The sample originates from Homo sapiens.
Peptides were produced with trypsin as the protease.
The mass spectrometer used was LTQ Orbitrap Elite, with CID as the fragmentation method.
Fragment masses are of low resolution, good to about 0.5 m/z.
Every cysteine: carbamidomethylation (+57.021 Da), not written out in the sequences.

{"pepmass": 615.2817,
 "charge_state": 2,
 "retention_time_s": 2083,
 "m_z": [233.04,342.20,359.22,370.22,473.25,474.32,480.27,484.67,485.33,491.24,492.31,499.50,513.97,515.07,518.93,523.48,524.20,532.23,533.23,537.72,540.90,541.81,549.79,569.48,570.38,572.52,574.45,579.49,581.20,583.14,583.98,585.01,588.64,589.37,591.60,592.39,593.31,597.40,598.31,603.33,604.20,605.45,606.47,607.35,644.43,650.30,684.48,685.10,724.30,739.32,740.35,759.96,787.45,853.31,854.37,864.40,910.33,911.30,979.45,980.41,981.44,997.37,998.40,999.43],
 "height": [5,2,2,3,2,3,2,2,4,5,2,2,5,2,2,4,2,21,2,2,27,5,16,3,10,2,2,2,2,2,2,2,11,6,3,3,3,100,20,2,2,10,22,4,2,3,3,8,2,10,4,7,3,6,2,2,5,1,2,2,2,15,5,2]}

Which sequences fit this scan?
DLHNMQNGSTL
Match confidence: near certain

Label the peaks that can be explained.
233.04: y2
491.24: y5
540.90: b10-H2O++
549.79: b10++
606.47: prec-H2O++
739.32: b6
740.35: b6 isotope
853.31: b7
854.37: b7 isotope
864.40: y8
910.33: b8
911.30: b8 isotope
979.45: b9-H2O
997.37: b9
998.40: b9 isotope

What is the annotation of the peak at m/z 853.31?
You are looking at b7 at m/z 853.31, which corresponds to the first 7 residues (DLHNMQN), charge 1+.

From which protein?
Methylcytosine dioxygenase TET2 (TET2, Q6N021), residues 1384 to 1394.

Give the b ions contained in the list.
b6, b7, b8, b9 and b10.